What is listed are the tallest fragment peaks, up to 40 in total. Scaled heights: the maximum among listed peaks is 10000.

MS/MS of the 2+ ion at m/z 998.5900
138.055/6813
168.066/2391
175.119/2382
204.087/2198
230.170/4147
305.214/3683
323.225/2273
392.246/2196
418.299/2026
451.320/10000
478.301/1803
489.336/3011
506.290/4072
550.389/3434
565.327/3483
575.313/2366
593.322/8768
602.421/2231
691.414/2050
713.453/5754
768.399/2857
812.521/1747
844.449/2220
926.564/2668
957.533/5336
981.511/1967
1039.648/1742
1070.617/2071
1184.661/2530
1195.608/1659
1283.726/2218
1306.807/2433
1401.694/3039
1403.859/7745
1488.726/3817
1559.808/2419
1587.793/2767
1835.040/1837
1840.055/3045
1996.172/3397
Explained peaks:
m/z 451.32: y1
m/z 593.32: b3
m/z 1403.86: y10
m/z 713.45: y3
m/z 957.53: b7
m/z 506.29: b2
m/z 305.21: intact tag
m/z 565.33: a3
m/z 550.39: y2
m/z 1996.17: precursor
m/z 926.56: y5
m/z 1184.66: b9
m/z 1306.81: y9
m/z 575.31: b3-H2O
m/z 844.45: b6
m/z 1283.73: b10
m/z 392.25: b1
m/z 1070.62: b8
m/z 478.30: int. PPGLL
m/z 812.52: y4
m/z 1039.65: y6
Suggested sequence: [TMTpro]-SNSPPGLLNVYVK[TMTpro]
Conf.: 99%
Modifications: a TMTpro tag on the N-terminus and a TMTpro tag on K13; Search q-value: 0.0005; Protein match: Receptor-type tyrosine-protein phosphatase mu (PTPRM, P28827); Protein's organism: Homo sapiens; Residues the ladder does not order: P5-G6

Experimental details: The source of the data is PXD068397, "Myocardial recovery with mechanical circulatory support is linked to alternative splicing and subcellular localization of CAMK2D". The sample analysed here came from Homo sapiens. Digestion protease: trypsin. Instrument of acquisition: Q Exactive HF-X. Charge deconvolution was applied to those fragments whose charge was readable.